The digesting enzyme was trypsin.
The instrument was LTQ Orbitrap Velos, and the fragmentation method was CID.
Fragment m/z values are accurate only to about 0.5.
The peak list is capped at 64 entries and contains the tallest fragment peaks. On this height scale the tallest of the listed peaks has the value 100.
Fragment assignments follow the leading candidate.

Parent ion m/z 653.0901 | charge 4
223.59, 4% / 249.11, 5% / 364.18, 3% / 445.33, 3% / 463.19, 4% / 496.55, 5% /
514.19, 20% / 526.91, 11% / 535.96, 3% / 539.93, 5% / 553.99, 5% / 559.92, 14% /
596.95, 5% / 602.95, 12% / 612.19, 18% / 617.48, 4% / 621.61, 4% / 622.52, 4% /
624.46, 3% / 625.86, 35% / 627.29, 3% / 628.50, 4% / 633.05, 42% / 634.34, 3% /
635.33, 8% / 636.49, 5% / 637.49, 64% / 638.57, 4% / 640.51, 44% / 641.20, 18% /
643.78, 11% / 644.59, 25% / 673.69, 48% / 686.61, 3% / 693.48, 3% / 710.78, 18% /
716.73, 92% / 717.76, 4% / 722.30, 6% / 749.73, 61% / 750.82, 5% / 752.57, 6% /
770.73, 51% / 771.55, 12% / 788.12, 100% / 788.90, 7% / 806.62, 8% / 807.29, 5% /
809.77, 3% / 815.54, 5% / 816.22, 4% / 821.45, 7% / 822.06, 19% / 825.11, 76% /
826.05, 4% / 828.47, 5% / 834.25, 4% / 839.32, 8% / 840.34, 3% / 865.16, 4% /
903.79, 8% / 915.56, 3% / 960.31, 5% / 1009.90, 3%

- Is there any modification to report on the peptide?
  Yes. Mods: oxidation on M1.

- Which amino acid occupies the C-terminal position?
  Arginine, R.

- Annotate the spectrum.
  y6 821.45
y12^2 693.48
y14^2 770.73
y14^3 514.19
y15^2 839.32
y15^3 559.92
y16^2 903.79
y16^3 602.95
y17^3 640.51
y18^3 673.69
y19^3 716.73
y20^3 749.73
b2 249.11
b3 364.18
b4 463.19
b9-H2O^2 526.91
y19-H2O^3 or y19-NH3^3 710.78
y21^3 or b15-H2O^2 788.12

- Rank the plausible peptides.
  M[+15.9949]TDVEVIEHPGAALIVPFLDRDR (prob. 95%)

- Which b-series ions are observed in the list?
  b2, b3 and b4.

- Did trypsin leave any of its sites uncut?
  1 found, after R21.

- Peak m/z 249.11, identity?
  Peak m/z 249.11 -> b2: the first 2 residues (MT), charge 1+.